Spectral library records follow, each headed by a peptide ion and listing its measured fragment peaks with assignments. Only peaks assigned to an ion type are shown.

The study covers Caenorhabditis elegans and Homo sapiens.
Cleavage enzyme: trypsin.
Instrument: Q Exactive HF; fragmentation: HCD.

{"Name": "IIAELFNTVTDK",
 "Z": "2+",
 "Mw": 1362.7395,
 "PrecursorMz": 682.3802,
 "peakList": [[102.056,68,"immonium E"],[120.081,178,"immonium F"],[129.103,152,"y1-H2O"],[130.086,98,"y1-NH3"],[147.113,162,"y1"],[157.134,61,"int(IA-CO)"],[173.092,57,"int(AE-CO)"],[173.128,35,"int(TV-CO)"],[183.113,36,"int(TV-H2O)"],[185.128,80,"int(IA)"],[189.087,24,"int(TD-CO)"],[199.181,999,"a2"],[201.087,154,"int(AE)"],[201.123,66,"int(TV)"],[215.139,89,"int(EL-CO)"],[216.098,35,"int(NT)"],[217.082,47,"int(TD)"],[227.175,445,"b2"],[233.165,24,"int(LF-CO)"],[243.134,52,"int(EL)"],[244.133,24,"y2-H2O"],[261.159,32,"int(LF)"],[262.143,53,"y2"],[297.156,23,"int(NTV-H2O)"],[298.212,101,"b3"],[314.171,168,"int(IAE)"],[315.169,36,"int(NTV)"],[363.190,158,"y3"],[399.261,36,"a4"],[427.258,62,"b4"],[461.240,24,"int(AELF)"],[462.255,77,"y4"],[563.304,74,"y5"],[677.347,116,"y6"],[824.417,152,"y7"],[937.503,93,"y8"],[1066.545,62,"y9"],[1120.551,25,"y10-NH3"],[1137.581,241,"y10"]]}
Estimated probability: 0.99

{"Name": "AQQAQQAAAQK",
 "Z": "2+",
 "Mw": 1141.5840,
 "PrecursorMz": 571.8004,
 "peakList": [[84.045,160,"immonium Q-NH3"],[84.081,509,"immonium K-NH3"],[101.071,336,"immonium Q"],[129.102,919,"y1-H2O"],[130.087,362,"y1-NH3"],[147.113,999,"y1"],[172.108,99,"a2"],[183.077,391,"b2-NH3"],[200.103,637,"b2"],[257.160,93,"y2-H2O"],[258.145,221,"y2-NH3"],[275.172,107,"y2"],[311.137,155,"b3-NH3"],[328.160,257,"b3"],[346.208,172,"y3"],[399.199,72,"b4"],[417.246,186,"y4"],[488.281,140,"y5"],[510.228,89,"b5-NH3"],[599.315,64,"y6-NH3"],[616.340,87,"y6"],[727.372,88,"y7-NH3"],[744.402,65,"y7"],[815.435,177,"y8"],[926.471,113,"y9-NH3"],[943.496,140,"y9"]]}
Estimated probability: 0.99

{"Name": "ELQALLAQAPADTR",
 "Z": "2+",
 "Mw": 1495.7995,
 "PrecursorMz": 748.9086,
 "peakList": [[175.119,112,"y1"],[215.139,160,"a2"],[225.124,130,"b2-H2O"],[243.134,117,"b2"],[271.140,37,"int(AQA)"],[276.167,999,"y2"],[298.214,46,"int(ALL)"],[313.187,197,"int(LQA)"],[353.182,541,"b3-H2O"],[371.192,249,"b3"],[414.232,40,"a4"],[424.220,308,"b4-H2O"],[426.272,66,"int(LQAL)"],[442.231,260,"b4"],[527.320,61,"a5"],[537.309,109,"b5-H2O"],[542.258,89,"y5-NH3"],[555.315,125,"b5"],[559.285,401,"y5"],[618.838,42,"y12-H2O^2"],[630.322,312,"y6"],[740.369,47,"y7-H2O"],[741.358,86,"y7-NH3"],[758.381,333,"y7"],[829.418,712,"y8"],[942.502,675,"y9"],[1055.583,269,"y10"],[1126.623,232,"y11"],[1254.686,44,"y12"]]}
Estimated probability: 0.99

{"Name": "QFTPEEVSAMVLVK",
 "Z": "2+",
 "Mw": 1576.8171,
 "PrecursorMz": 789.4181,
 "peakList": [[120.081,438,"immonium F"],[129.102,270,"y1-H2O"],[130.086,283,"y1-NH3"],[147.113,579,"y1"],[171.113,95,"int(TP-CO)"],[181.098,58,"int(TP-H2O)"],[185.165,95,"int(VL-CO)"],[199.108,454,"int(TP)"],[213.160,127,"int(VL)"],[227.103,697,"int(PE)"],[231.113,838,"int(FT-H2O)"],[246.182,472,"y2"],[248.139,999,"a2"],[249.122,205,"int(FT)"],[258.124,418,"b2-H2O"],[259.108,664,"b2-NH3"],[276.134,916,"b2"],[290.117,121,"int(SAM)"],[302.152,61,"int(AMV)"],[310.140,70,"int(TPE-H2O)"],[328.152,99,"int(TPE)"],[344.199,78,"int(MVL)"],[356.145,855,"int(PEE)"],[359.171,459,"b3-H2O"],[359.265,369,"y3"],[360.155,633,"b3-NH3"],[377.182,801,"b3"],[389.186,233,"int(VSAM)"],[415.236,54,"int(AMVL)"],[455.214,513,"int(PEEV)"],[457.192,101,"int(TPEE)"],[458.335,232,"y4"],[542.244,110,"int(PEEVS)"],[589.379,177,"y5"],[592.322,66,"y11-H2O^2"],[601.333,441,"y11^2"],[613.284,202,"int(PEEVSA)"],[660.414,155,"y6"],[714.319,78,"b6-H2O"],[747.446,447,"y7"],[780.417,108,"prec-H2O^2"],[846.516,273,"y8"],[971.449,137,"b9-H2O"],[975.560,350,"y9"],[1102.492,212,"b10-H2O"],[1104.601,252,"y10"],[1201.649,757,"y11"],[1302.698,175,"y12"],[1314.642,86,"b12-H2O"]]}
Estimated probability: 0.99